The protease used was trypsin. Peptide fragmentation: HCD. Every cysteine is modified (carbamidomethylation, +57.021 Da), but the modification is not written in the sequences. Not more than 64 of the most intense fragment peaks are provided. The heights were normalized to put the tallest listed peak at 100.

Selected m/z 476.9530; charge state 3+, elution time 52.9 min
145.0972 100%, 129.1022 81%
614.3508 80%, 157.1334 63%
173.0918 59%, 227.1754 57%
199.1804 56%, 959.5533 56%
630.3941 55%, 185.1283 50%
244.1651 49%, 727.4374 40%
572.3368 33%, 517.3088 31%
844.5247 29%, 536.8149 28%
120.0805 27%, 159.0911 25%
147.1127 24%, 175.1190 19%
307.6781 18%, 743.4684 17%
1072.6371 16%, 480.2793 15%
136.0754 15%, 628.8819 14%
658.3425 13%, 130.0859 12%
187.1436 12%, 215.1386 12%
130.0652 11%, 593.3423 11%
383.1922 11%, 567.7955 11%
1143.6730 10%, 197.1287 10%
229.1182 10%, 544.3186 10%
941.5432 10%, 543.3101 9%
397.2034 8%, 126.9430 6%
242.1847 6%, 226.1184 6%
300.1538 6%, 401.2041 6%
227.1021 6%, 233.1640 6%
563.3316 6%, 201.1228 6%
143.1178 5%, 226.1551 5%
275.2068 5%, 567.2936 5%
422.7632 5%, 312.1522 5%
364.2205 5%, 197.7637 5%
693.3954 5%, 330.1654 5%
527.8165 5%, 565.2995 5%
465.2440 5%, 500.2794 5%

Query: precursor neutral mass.
Subtract 1.00728 from the m/z and multiply the result by 3: 1427.837 Da.

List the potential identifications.
TAIAIDTIINQKK
Estimated confidence: 0.99

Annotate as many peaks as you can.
{"y1": 147.1127, "y2": 275.2068, "y4": 517.3088, "y5": 630.3941, "y6": 743.4684, "y7": 844.5247, "y7^2": 422.7632, "y8": 959.5533, "y8^2": 480.2793, "y9": 1072.6371, "y9^2": 536.8149, "y10": 1143.6730, "y10^2": 572.3368, "y11^2": 628.8819, "b2": 173.0918, "y1-18": 129.1022, "y1-17": 130.0859, "y4-17": 500.2794, "y8-18": 941.5432, "y9-18^2": 527.8165, "y10-18^2": 563.3316, "a2": 145.0972, "int(AID)": 300.1538, "int(IDT)": 330.1654, "int(AIDT)": 401.2041}